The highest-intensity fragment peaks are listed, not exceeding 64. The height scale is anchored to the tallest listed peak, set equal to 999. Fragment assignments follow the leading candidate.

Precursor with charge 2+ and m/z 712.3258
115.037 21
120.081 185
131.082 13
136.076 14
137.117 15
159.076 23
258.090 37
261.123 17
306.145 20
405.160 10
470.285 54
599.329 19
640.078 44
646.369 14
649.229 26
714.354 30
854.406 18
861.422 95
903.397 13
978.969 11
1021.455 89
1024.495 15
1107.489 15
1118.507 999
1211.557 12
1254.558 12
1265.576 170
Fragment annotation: 470.285 y4; 599.329 y5; 714.354 y6; 861.422 y7; 1021.455 y8; 1118.507 y9; 1265.576 y10; 159.076 b2; 306.145 b3; 137.117 y1-H2O; 131.082 a2; 258.090 PC(+57.02) internal; 405.160 FPC(+57.02) internal; 649.229 PC(+57.02)FDE internal; 120.081 immonium F
Best candidate: SAFPC(+57.02)FDEPAFK(+8.01) (99%)
PTMs: carbamidomethylation on C5 and a heavy SILAC label on K12 | Formula: C60[13C]6H90N12[15N]2O19S | Calculated mass: 1422.6369 Da | Share of listed intensity explained: 90% | Bond coverage: 7 of 11 | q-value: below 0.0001 | Protein's organism: Homo sapiens | Precursor neutral mass: 1422.637 Da

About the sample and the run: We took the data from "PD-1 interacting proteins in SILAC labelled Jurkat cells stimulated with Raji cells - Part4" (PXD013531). The sample was taken from Homo sapiens. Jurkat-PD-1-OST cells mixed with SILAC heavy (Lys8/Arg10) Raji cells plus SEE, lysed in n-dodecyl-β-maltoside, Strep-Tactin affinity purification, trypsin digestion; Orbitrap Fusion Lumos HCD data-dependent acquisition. Recorded for this sample: strain: Jurkat T cells with heavy-labelled Raji B cells; material: PD-1-OST affinity-purified complexes from cell lysate; extract: Strep-Tactin affinity purification. Digestion: trypsin. Acquired on Orbitrap Fusion Lumos. Multiply charged fragments may be listed at their singly charged m/z, since the data were charge-deconvoluted.